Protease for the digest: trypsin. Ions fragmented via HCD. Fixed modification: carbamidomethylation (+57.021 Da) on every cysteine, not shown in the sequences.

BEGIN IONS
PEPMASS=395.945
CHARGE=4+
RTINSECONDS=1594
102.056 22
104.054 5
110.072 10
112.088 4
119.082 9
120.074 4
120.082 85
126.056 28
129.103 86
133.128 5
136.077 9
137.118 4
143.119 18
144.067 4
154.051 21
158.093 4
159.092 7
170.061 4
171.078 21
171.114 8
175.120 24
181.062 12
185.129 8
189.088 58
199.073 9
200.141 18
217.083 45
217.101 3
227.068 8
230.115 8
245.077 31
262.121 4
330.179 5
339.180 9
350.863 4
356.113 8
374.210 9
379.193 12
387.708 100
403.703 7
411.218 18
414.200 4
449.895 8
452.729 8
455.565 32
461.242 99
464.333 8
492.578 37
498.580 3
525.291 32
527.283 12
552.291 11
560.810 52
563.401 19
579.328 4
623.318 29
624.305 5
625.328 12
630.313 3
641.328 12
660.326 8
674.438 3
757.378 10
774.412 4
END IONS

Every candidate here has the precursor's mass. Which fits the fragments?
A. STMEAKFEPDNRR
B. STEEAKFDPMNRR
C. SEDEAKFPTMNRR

Option C, SEDEAKFPTMNRR. Ion types: b and y; matched: 3 for A, 3 for B and 12 for C.

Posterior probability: 99%
Annotated peaks:
* 102.056 = imm. E
* 104.054 = imm. M
* 112.088 = imm. R-NH3
* 120.082 = imm. F
* 158.093 = y1-NH3
* 175.120 = y1
* 189.088 = a2
* 199.073 = b2-H2O
* 200.141 = AK internal
* 217.083 = b2
* 227.068 = ED-H2O internal
* 245.077 = ED internal
* 330.179 = y5-H2O++
* 339.180 = y5++
* 374.210 = y9+++
* 379.193 = y6-NH3++
* 387.708 = y6++
* 452.729 = y7-NH3++
* 455.565 = y11+++
* 461.242 = y7++
* 498.580 = y12+++
* 525.291 = y8++
* 552.291 = y9-NH3++
* 560.810 = y9++
* 625.328 = y10++
* 660.326 = y5-NH3
* 757.378 = y6-NH3
* 774.412 = y6